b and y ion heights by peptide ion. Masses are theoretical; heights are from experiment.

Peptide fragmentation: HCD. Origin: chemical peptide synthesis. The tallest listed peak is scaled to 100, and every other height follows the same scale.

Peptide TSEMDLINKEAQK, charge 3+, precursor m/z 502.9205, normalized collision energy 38
[147.113,49] <y_1>
[189.087,100] <b_2>
[275.171,10] <y_2>
[346.208,53] <y_3>
[359.198,7] <y_6^2>
[415.740,7] <y_7^2>
[472.282,9] <y_8^2>
[475.251,37] <y_4>
[529.796,21] <y_9^2>
[595.316,9] <y_10^2>
[603.346,38] <y_5>
[717.389,99] <y_6>
[830.473,66] <y_7>
[943.557,22] <y_8>
[1058.584,29] <y_9>

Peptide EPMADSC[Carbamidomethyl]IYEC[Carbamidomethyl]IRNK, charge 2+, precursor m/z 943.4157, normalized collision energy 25
[227.103,12] <b_2>
[261.156,21] <y_2>
[417.257,42] <y_3>
[530.341,15] <y_4>
[544.207,18] <b_5>
[671.816,64] <y_10^2>
[690.372,60] <y_5>
[764.848,18] <y_12^2>
[791.270,15] <b_7>
[819.414,50] <y_6>
[830.368,40] <y_13^2>
[878.894,100] <y_14^2>
[904.354,22] <b_8>
[982.477,95] <y_7>
[1095.562,37] <y_8>
[1196.460,16] <b_10>
[1255.592,28] <y_9>
[1342.624,48] <y_10>
[1457.651,45] <y_11>
[1528.688,16] <y_12>
[1659.729,12] <y_13>

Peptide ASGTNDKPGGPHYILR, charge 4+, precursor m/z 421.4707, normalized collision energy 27
[159.076,28] <b_2>
[175.119,12] <y_1>
[216.098,4] <b_3>
[288.203,5] <y_2>
[337.191,6] <y_9^3>
[351.208,5] <y_5^2>
[379.889,3] <y_10^3>
[399.735,5] <y_6^2>
[401.287,12] <y_3>
[418.231,12] <y_11^3>
[428.245,5] <y_7^2>
[456.246,11] <y_12^3>
[456.756,8] <y_8^2>
[489.928,21] <y_13^3>
[505.283,100] <y_9^2>
[508.935,59] <y_14^3>
[537.946,73] <y_15^3>
[564.350,28] <y_4>
[569.330,25] <y_10^2>
[626.844,21] <y_11^2>
[683.865,19] <y_12^2>
[701.409,5] <y_5>
[734.389,3] <y_13^2>
[912.505,4] <y_8>
[1009.558,18] <y_9>

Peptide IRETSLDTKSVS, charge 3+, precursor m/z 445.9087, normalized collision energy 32
[106.050,26] <y_1>
[205.118,1] <y_2>
[270.192,5] <b_2>
[294.161,2] <b_5^2>
[399.235,7] <b_3>
[420.245,13] <y_4>
[500.283,16] <b_4>
[521.293,21] <y_5>
[566.304,8] <b_10^2>
[587.315,100] <b_5>
[636.320,32] <y_6>
[700.399,10] <b_6>
[749.404,3] <y_7>
[815.426,20] <b_7>
[916.473,6] <b_8>
[1044.568,1] <b_9>

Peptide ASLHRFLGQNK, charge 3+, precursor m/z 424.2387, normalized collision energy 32
[131.081,26] <y_2^2>
[147.113,20] <y_1>
[159.076,18] <b_2>
[261.156,27] <y_2>
[283.164,5] <b_5^2>
[356.698,6] <b_6^2>
[389.214,3] <y_3>
[409.219,3] <b_4>
[413.240,8] <b_7^2>
[431.748,16] <y_7^2>
[441.751,5] <b_8^2>
[446.236,29] <y_4>
[500.278,100] <y_8^2>
[505.780,6] <b_9^2>
[556.820,35] <y_9^2>
[559.320,6] <y_5>
[562.802,2] <b_10^2>
[565.320,6] <b_5>
[600.336,35] <y_10^2>
[706.388,7] <y_6>
[712.389,5] <b_6>
[825.473,5] <b_7>
[862.489,7] <y_7>
[882.494,4] <b_8>
[999.548,3] <y_8>
[1010.553,2] <b_9>

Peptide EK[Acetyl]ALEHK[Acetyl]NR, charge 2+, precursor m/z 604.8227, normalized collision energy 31
[175.119,6] <y_1>
[289.162,11] <y_2>
[298.667,7] <y_4^2>
[300.155,20] <b_2>
[363.188,4] <y_5^2>
[371.193,19] <b_3>
[419.730,8] <y_6^2>
[455.249,17] <y_7^2>
[459.267,21] <y_3>
[484.277,3] <b_4>
[540.301,20] <y_8^2>
[596.326,100] <y_4>
[613.319,2] <b_5>
[725.369,47] <y_5>
[750.378,3] <b_6>
[838.453,36] <y_6>
[909.490,66] <y_7>
[920.484,3] <b_7>
[1034.526,2] <b_8>

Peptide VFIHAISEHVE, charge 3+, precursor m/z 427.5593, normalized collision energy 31
[148.060,12] <y_1>
[247.129,18] <y_2>
[249.147,3] <b_4^2>
[284.666,1] <b_5^2>
[384.188,17] <y_3>
[461.225,100] <y_8^2>
[497.287,4] <b_4>
[513.230,3] <y_4>
[517.775,22] <b_9^2>
[568.324,7] <b_5>
[591.301,30] <y_10^2>
[600.262,22] <y_5>
[681.408,1] <b_6>
[713.346,19] <y_6>
[784.384,36] <y_7>
[897.483,2] <b_8>
[921.442,16] <y_8>

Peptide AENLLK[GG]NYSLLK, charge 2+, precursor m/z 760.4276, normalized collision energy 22
[147.113,32] <y_1>
[201.087,11] <b_2>
[260.197,25] <y_2>
[315.130,41] <b_3>
[373.281,12] <y_3>
[428.214,49] <b_4>
[460.313,27] <y_4>
[541.298,36] <b_5>
[546.824,4] <y_8^2>
[603.366,16] <y_9^2>
[623.376,19] <y_5>
[630.833,4] <b_10^2>
[660.388,87] <y_10^2>
[687.375,5] <b_11^2>
[724.909,8] <y_11^2>
[737.419,80] <y_6>
[783.436,38] <b_6>
[897.479,10] <b_7>
[979.557,100] <y_7>
[1060.542,14] <b_8>
[1092.641,71] <y_8>
[1147.574,10] <b_9>
[1205.725,25] <y_9>
[1260.658,21] <b_10>
[1319.768,10] <y_10>
[1373.742,32] <b_11>

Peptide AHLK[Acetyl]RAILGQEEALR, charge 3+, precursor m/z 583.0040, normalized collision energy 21
[175.119,2] <y_1>
[209.103,32] <b_2>
[322.187,7] <b_3>
[359.240,2] <y_3>
[360.219,6] <b_6^2>
[373.196,3] <y_6^2>
[401.706,5] <y_7^2>
[416.761,35] <b_7^2>
[458.248,8] <y_8^2>
[473.303,49] <b_8^2>
[488.283,6] <y_4>
[501.814,10] <b_9^2>
[565.843,15] <b_10^2>
[617.325,7] <y_5>
[628.359,7] <y_11^2>
[630.365,10] <b_11^2>
[694.886,5] <b_12^2>
[713.412,22] <y_12^2>
[730.404,3] <b_13^2>
[745.384,5] <y_6>
[769.954,100] <y_13^2>
[786.946,5] <b_14^2>
[802.405,36] <y_7>
[832.515,7] <b_7>
[915.489,21] <y_8>
[945.599,2] <b_8>